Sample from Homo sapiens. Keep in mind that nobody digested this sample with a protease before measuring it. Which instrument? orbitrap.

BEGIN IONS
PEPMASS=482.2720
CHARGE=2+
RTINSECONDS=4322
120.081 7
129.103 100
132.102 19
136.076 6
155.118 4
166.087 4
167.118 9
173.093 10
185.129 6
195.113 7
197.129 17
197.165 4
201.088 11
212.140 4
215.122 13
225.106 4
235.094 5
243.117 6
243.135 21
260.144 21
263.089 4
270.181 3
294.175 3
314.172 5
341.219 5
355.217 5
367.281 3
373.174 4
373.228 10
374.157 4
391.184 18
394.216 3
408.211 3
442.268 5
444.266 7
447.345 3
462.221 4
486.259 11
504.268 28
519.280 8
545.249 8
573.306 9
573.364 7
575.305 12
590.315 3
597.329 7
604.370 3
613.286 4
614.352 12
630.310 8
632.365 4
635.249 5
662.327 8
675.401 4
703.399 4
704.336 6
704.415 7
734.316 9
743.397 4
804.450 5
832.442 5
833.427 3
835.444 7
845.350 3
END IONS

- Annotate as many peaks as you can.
  y1 +I (132.102); y5 (573.364); y7 +MM (835.444); b2 +KM (260.144); b3 +M (391.184); b4 +K (519.280); b5 +I (632.365); b6 +A (703.399); b7 +E (832.442); y2-H2O (243.135); y3-H2O (314.172); b2-NH3 (243.117); b3-H2O (373.174); b3-NH3 (374.157); b5-H2O (614.352); b7-NH3++ (408.211); a5 (604.370); a7 (804.450); int. MKI (373.228); int. KIAE (442.268); int. MKIA (444.266); int. MMKI (504.268)

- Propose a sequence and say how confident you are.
  KMMKIAEI [0.99]

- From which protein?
  Coatomer subunit alpha (COPA, P53621), residues 718 to 725.

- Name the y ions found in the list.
  y1, y5 and y7.